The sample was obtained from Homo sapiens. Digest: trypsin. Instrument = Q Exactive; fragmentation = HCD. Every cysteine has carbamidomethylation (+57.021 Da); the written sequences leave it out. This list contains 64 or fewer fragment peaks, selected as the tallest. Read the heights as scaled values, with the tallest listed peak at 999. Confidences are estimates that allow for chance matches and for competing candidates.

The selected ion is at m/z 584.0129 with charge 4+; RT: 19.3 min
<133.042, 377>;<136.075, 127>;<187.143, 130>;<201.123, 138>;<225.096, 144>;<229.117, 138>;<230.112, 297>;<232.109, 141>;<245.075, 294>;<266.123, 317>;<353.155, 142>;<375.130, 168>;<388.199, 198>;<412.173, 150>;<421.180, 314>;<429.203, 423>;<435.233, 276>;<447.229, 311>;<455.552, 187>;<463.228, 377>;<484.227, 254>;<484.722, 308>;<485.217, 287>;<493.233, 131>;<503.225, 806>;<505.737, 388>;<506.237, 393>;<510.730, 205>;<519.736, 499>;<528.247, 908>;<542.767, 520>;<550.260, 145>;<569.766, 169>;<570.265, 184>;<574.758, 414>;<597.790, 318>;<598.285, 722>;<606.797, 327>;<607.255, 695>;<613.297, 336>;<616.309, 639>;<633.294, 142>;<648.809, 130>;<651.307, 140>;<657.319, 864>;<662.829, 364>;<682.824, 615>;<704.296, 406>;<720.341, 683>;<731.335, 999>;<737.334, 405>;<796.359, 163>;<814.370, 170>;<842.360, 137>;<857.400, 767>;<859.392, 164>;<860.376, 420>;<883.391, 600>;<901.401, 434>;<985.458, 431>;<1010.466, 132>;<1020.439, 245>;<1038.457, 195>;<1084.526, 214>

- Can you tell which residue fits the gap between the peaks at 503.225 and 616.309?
  With a residue mass of 113.084, leucine or isoleucine (L/I) matches the gap of 113.084.

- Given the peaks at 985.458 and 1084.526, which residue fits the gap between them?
  Subtraction gives 99.068, which matches the residue mass of valine (V) (99.068).

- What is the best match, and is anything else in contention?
  KCVDIDECTQVQHLCSQGR
Match confidence: high

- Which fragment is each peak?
  133.042 = C(cam) immonium, 201.123 = int(DI-CO), 229.117 = int(DI), 230.112 = int(TQ), 245.075 = int(DE), 266.123 = int(QH), 375.130 = int(CVD), 388.199 = b3, 429.203 = y7^2, 447.229 = y4, 484.227 = y8-H2O^2, 484.722 = y8-NH3^2, 485.217 = b4-H2O, 493.233 = y8^2, 503.225 = b4, 542.767 = y9^2, 597.790 = y10-H2O^2, 598.285 = y10-NH3^2, 606.797 = y10^2, 607.255 = y5, 616.309 = b5, 648.809 = y11-NH3^2, 657.319 = y11^2, 720.341 = y6, 731.335 = b6, 737.334 = y12^2, 842.360 = b7-H2O, 857.400 = y7, 860.376 = b7, 985.458 = y8, 1084.526 = y9